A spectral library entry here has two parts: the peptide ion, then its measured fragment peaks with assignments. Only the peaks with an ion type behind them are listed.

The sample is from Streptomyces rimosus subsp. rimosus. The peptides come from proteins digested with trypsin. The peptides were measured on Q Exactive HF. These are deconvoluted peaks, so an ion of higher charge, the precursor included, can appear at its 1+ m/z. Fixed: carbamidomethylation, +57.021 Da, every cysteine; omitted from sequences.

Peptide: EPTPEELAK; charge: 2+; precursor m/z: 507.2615
- 787.42;102 "y7"
- 686.38;999 "y6"
- 589.32;130 "y5"
- 469.23;86 "int PEEL"
- 460.28;74 "y4"
- 356.15;143 "int PEE"
- 331.24;82 "y3"
- 310.14;50 "b3-H2O"
- 227.10;68 "b2"
- 218.15;109 "y2"
- 209.09;199 "b2-H2O"
- 201.12;42 "y2-NH3"
- 199.11;121 "a2"
- 147.11;281 "y1"
- 130.09;118 "y1-NH3"
- 129.10;381 "y1-H2O"
- 102.06;101 "a1"
- 86.10;576 "L/I immonium"
- 84.08;170 "K-NH3 immonium"
- 84.05;125 "E-H2O immonium"
- 74.06;704 "T immonium"
Chance of being right: 99%

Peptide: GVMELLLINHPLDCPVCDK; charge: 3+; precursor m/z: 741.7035
- 2067.02;98 "y17"
- 1935.97;111 "y16"
- 1806.93;192 "y15"
- 1693.85;271 "y14"
- 1580.76;280 "y13"
- 1467.68;214 "y12"
- 1354.59;256 "y11"
- 1240.55;212 "y10"
- 1222.54;82 "y10-H2O"
- 1103.49;999 "y9"
- 1006.43;68 "y8"
- 893.35;66 "y7"
- 778.32;244 "y6"
- 618.29;198 "y5"
- 530.27;59 "b5"
- 487.26;59 "int MELL"
- 478.28;54 "int LINH"
- 422.17;237 "y3"
- 417.18;78 "b4"
- 374.18;179 "int MEL"
- 365.19;51 "int INH"
- 356.22;71 "int ELL"
- 340.26;66 "int LLL"
- 288.14;89 "b3"
- 262.14;95 "y2"
- 261.09;342 "int ME"
- 252.11;109 "int NH"
- 233.10;109 "int ME-CO"
- 228.14;71 "int IN"
- 227.18;262 "int LL"
- 199.18;313 "int LL-CO"
- 157.10;100 "b2"
Chance of being right: 99%

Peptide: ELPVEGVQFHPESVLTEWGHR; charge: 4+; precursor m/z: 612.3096
- 2107.04;153 "y18"
- 2007.97;437 "y17"
- 1989.96;244 "y17-H2O"
- 1878.93;371 "y16"
- 1704.82;110 "y14-H2O"
- 1447.71;243 "y12"
- 1310.65;999 "y11"
- 1084.56;120 "y9"
- 898.46;235 "y7"
- 785.37;658 "y6"
- 684.32;352 "y5"
- 666.31;138 "y5-H2O"
- 555.28;695 "y4"
- 538.25;96 "y4-NH3"
- 413.20;65 "int QFH"
- 383.19;94 "int PVEG"
- 369.20;401 "y3"
- 326.17;203 "int PVE"
- 243.13;124 "b2"
- 229.12;83 "int VE"
- 215.14;783 "a2"
- 201.12;126 "int VE-CO"
- 197.13;523 "int PV"
- 175.12;283 "y1"
- 169.13;819 "int PV-CO"
Chance of being right: 99%

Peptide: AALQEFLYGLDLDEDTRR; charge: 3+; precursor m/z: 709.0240
- 1982.99;217 "y16"
- 1869.90;476 "y15"
- 1852.88;646 "y15-NH3"
- 1851.89;186 "y15-H2O"
- 1741.84;999 "y14"
- 1723.83;226 "y14-H2O"
- 1612.80;810 "y13"
- 1465.73;472 "y12"
- 1352.65;621 "y11"
- 1335.62;79 "y11-NH3"
- 1189.59;289 "y10"
- 1172.56;105 "y10-NH3"
- 926.45;68 "y15-H2O++"
- 904.45;349 "y7"
- 676.34;111 "y5"
- 432.27;160 "y3"
- 405.18;57 "int QEF"
- 277.12;65 "int EF"
- 258.11;133 "int QE"
- 256.17;103 "b3"
- 249.12;52 "int EF-CO"
- 242.15;169 "int LQ"
- 175.12;266 "y1"
Chance of being right: 99%

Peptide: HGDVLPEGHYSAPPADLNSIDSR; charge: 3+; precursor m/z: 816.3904
- 1505.73;72 "y14"
- 1342.67;208 "y13"
- 1263.58;176 "b12"
- 1255.63;98 "y12"
- 1245.57;189 "b12-H2O"
- 1235.59;39 "a12"
- 1192.54;181 "b11"
- 1184.59;999 "y11"
- 1174.53;221 "b11-H2O"
- 1166.58;36 "y11-H2O"
- 1155.55;23 "y22++"
- 1105.51;109 "b10"
- 1087.54;290 "y10"
- 990.49;38 "y9"
- 942.45;291 "b9"
- 919.45;38 "y8"
- 914.45;172 "a9"
- 805.39;180 "b8"
- 804.42;79 "y7"
- 748.36;52 "b7"
- 691.34;23 "y6"
- 522.27;169 "b5"
- 494.27;27 "a5"
- 409.18;75 "b4"
- 310.12;44 "b3"
- 284.13;30 "int PEG"
- 272.12;23 "int GDV"
- 262.15;220 "y2"
- 201.12;28 "int SI"
- 195.09;81 "b2"
- 175.12;46 "y1"
- 173.13;47 "int SI-CO"
- 169.10;34 "int AP"
Chance of being right: 99%